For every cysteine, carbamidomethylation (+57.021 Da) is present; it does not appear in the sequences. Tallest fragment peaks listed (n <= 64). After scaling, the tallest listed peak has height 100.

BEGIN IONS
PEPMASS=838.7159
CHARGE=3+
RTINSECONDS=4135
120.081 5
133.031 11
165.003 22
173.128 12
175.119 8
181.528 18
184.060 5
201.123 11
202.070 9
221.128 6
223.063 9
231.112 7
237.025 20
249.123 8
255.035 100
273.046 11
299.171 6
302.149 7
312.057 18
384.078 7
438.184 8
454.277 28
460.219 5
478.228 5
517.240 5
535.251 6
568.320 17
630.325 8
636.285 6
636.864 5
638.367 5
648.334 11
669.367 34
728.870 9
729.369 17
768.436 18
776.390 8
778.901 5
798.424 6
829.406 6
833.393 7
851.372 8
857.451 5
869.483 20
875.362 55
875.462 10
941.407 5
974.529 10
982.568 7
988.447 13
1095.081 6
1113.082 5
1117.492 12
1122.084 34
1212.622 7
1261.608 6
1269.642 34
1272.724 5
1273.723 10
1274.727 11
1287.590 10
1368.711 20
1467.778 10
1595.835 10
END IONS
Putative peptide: ESLESEAELEGLQDAPAGPQVSEE
Probability correct: 60%
Precursor neutral mass: 2513.126 Da
Fragment assignments:
875.362	b8
988.447	b9
1117.492	b10
1287.590	b12

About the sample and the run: Organism of origin: Homo sapiens. The sample: strain: K562; material: whole cells; treatment: in vivo crosslinking with DSBSO; dose: 2 mM DSBSO; extract: DBCO bead affinity enrichment of crosslinked peptides, size exclusion fractionation; fraction: SEC fraction 10. Protease used: trypsin. Acquired on Orbitrap Eclipse with HCD.